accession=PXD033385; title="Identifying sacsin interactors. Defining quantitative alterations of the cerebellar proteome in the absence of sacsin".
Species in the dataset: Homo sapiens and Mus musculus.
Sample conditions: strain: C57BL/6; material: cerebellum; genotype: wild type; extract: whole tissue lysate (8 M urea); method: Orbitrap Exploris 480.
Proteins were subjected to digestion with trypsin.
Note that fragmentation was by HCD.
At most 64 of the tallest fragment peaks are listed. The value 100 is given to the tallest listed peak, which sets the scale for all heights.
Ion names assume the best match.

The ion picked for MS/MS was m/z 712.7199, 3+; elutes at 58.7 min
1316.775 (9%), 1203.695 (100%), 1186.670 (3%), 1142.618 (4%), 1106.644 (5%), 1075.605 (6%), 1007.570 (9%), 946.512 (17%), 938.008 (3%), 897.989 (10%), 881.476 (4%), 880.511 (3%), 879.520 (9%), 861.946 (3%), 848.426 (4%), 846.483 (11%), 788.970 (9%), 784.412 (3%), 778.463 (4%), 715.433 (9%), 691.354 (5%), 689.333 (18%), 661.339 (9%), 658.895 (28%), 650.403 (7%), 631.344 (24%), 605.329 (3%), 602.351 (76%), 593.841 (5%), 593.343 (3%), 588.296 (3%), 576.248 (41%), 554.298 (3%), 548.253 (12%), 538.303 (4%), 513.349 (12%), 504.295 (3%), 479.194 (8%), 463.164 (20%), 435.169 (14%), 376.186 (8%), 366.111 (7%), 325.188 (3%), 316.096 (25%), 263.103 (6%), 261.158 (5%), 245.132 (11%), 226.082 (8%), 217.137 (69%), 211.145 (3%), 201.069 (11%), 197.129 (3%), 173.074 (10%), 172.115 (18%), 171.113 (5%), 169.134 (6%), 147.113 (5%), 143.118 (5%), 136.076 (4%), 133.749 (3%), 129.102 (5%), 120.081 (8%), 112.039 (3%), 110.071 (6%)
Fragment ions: {"H immonium": 110.071, "F immonium": 120.081, "y1-H2O": 129.102, "y1": 147.113, "internal PV-CO": 169.134, "internal PC-CO": 173.074, "internal PV": 197.129, "internal PC": 201.069, "internal IP": 211.145, "a2": 217.137, "b2": 245.132, "internal FL": 261.158, "internal DF": 263.103, "internal PCD": 316.096, "internal PVQ": 325.188, "internal CDF": 366.111, "internal DFL": 376.186, "internal PCDF": 463.164, "internal CDFL": 479.194, "y8++": 504.295, "y4": 513.349, "internal PCDFL": 576.248, "y10-H2O++": 593.343, "y10-NH3++": 593.841, "y10++": 602.351, "y16+++": 631.344, "y5": 650.403, "y11++": 658.895, "internal PCDFLI": 689.333, "internal PVQTQH": 691.354, "y12++": 715.433, "y6": 778.463, "y13++": 788.970, "y14++": 846.483, "y7": 879.520, "y15++": 897.989, "y16-NH3++": 938.008, "y16++": 946.512, "y8": 1007.570, "y9": 1106.644, "y10-NH3": 1186.670, "y10": 1203.695, "y11": 1316.775}
Match: MIPCDFLIPVQTQHPIRK, probability 0.99
Chemical formula: C97H158N26O24S2
Error: -0.2 ppm
Backbone bonds with an ion: 14 of 17
Residues whose order the peaks leave open: M1-I2, P15-R17